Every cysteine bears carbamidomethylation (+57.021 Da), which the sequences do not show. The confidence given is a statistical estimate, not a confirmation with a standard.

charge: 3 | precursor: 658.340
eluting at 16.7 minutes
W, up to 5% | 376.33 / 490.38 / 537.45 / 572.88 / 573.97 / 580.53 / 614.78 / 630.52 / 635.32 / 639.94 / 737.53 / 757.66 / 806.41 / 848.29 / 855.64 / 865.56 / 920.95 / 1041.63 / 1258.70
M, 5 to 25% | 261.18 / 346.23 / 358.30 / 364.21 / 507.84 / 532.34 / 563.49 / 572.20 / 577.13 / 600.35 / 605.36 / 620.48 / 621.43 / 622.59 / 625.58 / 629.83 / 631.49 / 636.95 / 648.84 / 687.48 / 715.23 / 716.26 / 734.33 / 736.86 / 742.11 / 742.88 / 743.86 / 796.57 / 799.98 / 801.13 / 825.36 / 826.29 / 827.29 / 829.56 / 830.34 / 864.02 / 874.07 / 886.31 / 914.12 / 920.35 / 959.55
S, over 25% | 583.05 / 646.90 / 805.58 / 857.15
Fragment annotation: 261.18 (y2 +NK); 715.23 (y6); 886.31 (y8 +GN); 507.84 (y9++ +K); 636.95 (y11++ +EE); 687.48 (y12++ +T); 736.86 (y13++ +V); 805.58 (y14++ +H); 874.07 (y15++ +H); 583.05 (y15+++); 364.21 (b3 +LLH); 600.35 (b5 +HV); 830.34 (b7 +TE); 959.55 (b8 +E); 1258.70 (b11 +KGN); 629.83 (b11++); 857.15 (b15++); 914.12 (b16++ +N); 346.23 (b3-H2O); 572.20 (y10++ or a5); 716.26 (y6 13C)
Possible sequences:
  LLHHVTEEKGNPEIDNK	0.99
Modifications: none; Molecular formula: C85H137N25O29; Explained intensity: 58%; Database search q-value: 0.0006; Source protein: Ribonuclease H2 subunit B (RNASEH2B, Q5TBB1); Location: 137-153; Observed mass: 1971.998 Da

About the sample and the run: The sample analysed here came from Homo sapiens. Recorded for this sample: material: cultured cells; health: colorectal cancer; mixed cell lines: SW480 (non-metastatic) and SW620 (metastatic). Digested with trypsin. Instrument of acquisition: LTQ Orbitrap Velos. Fragment m/z values are accurate only to about 0.5.